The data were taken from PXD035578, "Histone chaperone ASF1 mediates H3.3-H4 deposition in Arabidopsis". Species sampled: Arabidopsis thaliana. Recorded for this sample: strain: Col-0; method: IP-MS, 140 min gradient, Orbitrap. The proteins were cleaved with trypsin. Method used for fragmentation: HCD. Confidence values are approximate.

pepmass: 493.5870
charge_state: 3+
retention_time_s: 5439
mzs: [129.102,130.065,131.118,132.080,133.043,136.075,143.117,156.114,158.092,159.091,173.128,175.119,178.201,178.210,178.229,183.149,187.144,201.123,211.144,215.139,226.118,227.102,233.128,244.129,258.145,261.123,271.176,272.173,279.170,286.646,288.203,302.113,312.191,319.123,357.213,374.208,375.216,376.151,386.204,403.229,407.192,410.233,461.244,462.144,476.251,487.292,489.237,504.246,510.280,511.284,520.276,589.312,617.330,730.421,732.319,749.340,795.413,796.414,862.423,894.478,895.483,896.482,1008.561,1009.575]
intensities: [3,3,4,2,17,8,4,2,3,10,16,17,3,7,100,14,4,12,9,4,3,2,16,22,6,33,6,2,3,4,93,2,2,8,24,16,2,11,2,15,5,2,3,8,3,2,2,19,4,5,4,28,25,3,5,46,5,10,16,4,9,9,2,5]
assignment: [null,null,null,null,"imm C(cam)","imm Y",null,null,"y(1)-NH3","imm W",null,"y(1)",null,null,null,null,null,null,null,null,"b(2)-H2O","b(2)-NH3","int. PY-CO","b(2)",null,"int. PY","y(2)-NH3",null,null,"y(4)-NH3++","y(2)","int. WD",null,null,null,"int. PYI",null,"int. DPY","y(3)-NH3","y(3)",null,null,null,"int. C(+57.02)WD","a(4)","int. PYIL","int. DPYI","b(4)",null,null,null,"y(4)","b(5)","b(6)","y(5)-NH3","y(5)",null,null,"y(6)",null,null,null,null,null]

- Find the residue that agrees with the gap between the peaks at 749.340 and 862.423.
  The spacing of 113.083 matches leucine or isoleucine (L/I), whose residue mass is 113.084.

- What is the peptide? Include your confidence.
  KDPYILC(+57.02)WDIR
Posterior probability: 0.99
Competing matches: n/a
Probable co-eluting peptide: SLGIPLVGLDTHPR/3 at m/z 492.28, with b(2) = 201.123, b(3) = 258.145, y(2) = 272.173, y(4) = 510.280, y(7) = 795.413, y(8) = 894.478